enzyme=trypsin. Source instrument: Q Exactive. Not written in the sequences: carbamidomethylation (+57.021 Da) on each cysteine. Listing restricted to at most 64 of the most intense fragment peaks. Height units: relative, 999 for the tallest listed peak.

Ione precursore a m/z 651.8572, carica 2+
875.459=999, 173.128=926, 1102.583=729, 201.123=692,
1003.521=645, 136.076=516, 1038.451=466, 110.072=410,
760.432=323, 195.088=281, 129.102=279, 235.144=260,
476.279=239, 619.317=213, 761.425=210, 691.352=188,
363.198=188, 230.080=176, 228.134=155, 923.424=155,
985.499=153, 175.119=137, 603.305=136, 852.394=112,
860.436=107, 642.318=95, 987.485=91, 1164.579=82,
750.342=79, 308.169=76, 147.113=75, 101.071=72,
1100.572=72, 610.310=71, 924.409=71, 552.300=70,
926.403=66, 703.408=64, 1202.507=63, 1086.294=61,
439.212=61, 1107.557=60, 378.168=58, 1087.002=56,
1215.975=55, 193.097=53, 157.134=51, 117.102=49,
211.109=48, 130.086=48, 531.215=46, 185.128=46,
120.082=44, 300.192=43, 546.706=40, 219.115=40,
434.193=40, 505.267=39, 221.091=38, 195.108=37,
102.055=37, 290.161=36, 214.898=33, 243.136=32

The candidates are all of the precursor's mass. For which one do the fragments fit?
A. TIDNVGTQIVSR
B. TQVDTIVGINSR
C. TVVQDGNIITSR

Answer: C
Matching b and y ions: 3 for A, 1 for B and 10 for C.

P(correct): 99%
Ion assignments: y1 +R 175.12, y3 +TS 363.20, y4 +I 476.28, y6 +NI 703.41, y7 +G 760.43, y8 +D 875.46, y9 +Q 1003.52, y10 +V 1102.58, b2 +TV 201.12, b3 +V 300.19, y9-H2O 985.50, a2 173.13, int VQ 228.13, immonium Q 101.07